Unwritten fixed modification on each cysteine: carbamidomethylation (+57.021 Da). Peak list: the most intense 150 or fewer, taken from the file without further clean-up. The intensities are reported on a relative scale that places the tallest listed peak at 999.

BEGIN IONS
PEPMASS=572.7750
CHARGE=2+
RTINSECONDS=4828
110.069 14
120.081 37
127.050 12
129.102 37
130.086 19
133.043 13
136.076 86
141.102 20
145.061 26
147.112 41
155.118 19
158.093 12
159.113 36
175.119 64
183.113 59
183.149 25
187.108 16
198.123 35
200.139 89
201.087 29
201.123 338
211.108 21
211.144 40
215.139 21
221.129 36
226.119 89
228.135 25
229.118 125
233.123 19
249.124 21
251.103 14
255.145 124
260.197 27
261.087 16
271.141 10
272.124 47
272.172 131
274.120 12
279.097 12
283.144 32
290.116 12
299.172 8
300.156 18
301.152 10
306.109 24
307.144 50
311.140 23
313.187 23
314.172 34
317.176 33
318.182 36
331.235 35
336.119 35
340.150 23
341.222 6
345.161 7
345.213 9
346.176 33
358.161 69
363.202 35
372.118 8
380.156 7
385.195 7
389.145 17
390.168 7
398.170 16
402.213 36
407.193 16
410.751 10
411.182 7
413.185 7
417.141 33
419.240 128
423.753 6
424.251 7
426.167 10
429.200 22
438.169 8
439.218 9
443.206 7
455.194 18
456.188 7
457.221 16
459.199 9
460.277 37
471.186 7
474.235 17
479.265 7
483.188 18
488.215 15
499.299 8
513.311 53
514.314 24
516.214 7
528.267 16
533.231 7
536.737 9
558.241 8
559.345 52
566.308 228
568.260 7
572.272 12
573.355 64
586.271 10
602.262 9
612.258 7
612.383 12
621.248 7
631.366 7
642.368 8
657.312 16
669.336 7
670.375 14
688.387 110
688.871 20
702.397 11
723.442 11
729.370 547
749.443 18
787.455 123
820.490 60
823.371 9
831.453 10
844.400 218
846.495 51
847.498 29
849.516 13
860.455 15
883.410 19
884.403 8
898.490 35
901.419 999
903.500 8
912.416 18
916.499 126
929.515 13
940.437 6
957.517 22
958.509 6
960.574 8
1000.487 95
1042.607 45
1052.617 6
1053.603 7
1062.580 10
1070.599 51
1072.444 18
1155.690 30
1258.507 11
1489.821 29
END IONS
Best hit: GSVGDYFFPR (very strong, 99%)
PTMs: none
Explained intensity: 50%
Bond coverage: 8 of 9
Residues whose order the peaks leave open: G1-S2
Peak identities:
ion	m/z
y1	175.119
y2	272.172
y3	419.240
y4	566.308
y5	729.370
y6	844.400
y7	901.419
y8	1000.487
b2	145.061
b4	301.152
y1-NH3	158.093
y2-NH3	255.145
y3-NH3	402.213
y7-H2O	883.410
b2-H2O	127.050
b3-H2O	226.119
b4-H2O	283.144
b5-H2O	398.170
int. SV-CO	159.113
int. SV	187.108
int. DY-CO	251.103
int. VGD	272.124
int. DY	279.097
int. YF	311.140
int. GDY	336.119
int. DYF	426.167
int. GDYF	483.188
Imm-F	120.081
Imm-Y	136.076
Likely also present: DLEVEVEALK (2+), giving y1 147.112, b2 229.118, y2 260.197, y3 331.235, b3 358.161, y4 460.277, y5 559.345, b5 586.271, y6 688.387, y7 787.455, y8 916.499

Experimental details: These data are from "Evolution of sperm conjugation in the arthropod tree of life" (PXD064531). Sample conditions: organism: Cuerna striata; material: spermatostyles (pooled from several males); extract: SDS-PAGE gel slice, in-gel tryptic digest; fraction: gel slice 3. The protease here was trypsin. Spectra were acquired on Orbitrap Fusion Lumos.